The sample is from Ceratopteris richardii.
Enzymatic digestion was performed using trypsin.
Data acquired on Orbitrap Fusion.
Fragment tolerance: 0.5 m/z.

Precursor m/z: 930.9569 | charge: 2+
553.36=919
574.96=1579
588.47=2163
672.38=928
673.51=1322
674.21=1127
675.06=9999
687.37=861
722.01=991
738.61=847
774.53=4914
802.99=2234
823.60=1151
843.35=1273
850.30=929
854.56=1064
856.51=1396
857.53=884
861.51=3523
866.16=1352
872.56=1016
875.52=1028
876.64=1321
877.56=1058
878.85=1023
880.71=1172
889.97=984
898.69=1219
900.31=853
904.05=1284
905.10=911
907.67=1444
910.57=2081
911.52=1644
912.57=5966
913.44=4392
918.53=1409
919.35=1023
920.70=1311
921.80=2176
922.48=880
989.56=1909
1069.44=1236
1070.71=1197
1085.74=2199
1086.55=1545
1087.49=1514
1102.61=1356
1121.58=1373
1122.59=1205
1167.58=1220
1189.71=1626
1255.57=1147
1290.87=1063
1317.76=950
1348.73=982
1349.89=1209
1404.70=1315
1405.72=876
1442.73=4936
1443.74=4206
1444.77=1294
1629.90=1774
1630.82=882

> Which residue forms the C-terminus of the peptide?
Residue: arginine (R).

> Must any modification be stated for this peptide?
No.

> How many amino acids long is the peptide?
Peptide length = 19 residues.

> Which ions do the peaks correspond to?
y5 = 588.47 | y6 +V = 687.37 | y7 +S = 774.53 | y8 +S = 861.51 | y9 +Q = 989.56 | y10 +L = 1102.61 | y11 +S = 1189.71 | y12 +Q = 1317.76 | y13 +S = 1404.70 | y14(2+) +A = 738.61 | b8 = 672.38 | b10 +SL = 872.56 | b17 = 1629.90 | b10-H2O = 854.56 | b14-H2O = 1255.57 | y13 isotope = 1405.72 | b17 isotope = 1630.82

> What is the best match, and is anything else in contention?
DAGAAASQSLQSSVENIGR - 99%

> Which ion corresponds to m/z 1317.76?
The peak at m/z 1317.76 is the ion y12, which here means the last 12 residues (QSLQSSVENIGR), charge 1+.

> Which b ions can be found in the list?
b8, b10 and b17.

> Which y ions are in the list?
y5, y6, y7, y8, y9, y10, y11, y12, y13 and y14.

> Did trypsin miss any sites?
Zero.